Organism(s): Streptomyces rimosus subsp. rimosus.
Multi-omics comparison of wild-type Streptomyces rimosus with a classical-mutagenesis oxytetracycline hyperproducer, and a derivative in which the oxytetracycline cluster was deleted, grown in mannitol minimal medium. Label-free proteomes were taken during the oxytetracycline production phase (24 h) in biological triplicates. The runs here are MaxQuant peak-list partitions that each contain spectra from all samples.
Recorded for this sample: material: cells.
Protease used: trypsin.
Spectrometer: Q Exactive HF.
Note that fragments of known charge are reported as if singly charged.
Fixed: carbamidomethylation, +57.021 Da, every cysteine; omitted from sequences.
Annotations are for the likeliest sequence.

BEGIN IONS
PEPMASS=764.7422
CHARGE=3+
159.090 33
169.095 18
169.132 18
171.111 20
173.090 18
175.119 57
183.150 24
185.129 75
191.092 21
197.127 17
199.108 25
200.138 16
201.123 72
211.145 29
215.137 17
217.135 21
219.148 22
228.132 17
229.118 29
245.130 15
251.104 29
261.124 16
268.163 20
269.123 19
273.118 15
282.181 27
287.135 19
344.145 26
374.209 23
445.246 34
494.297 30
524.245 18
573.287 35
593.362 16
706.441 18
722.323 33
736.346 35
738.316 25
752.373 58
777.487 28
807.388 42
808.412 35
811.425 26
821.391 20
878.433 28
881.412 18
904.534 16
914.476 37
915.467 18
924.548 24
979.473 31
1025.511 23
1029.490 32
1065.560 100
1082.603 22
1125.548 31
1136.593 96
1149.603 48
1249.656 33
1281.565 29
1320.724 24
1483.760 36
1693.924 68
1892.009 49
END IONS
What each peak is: b2 at 173.09, b3-H2O at 269.12, b3 at 287.14, y4 at 494.30, y5 at 593.36, y6 at 706.44, y7 at 777.49, y8 at 924.55, y10 at 1082.60
Best hit: ATNISGEHITSVSAFALVYALK 90%
Modifications: none
Elemental formula: C104H166N26O32
Calculated mass: 2291.2161 Da
Error: -5.0 ppm
Matched intensity: 10%
Cleavages seen: 8 of 21
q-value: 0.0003
From protein: Gram-positive cocci surface proteins LPxTG domain-containing protein (SRIMR7_15695, A0ABY3Z035)
Protein's organism: Streptomyces rimosus
Observed mass: 2291.205 Da
Stretches of unproven order: A1-T2, I4-V12, S13-A14, Y19-K22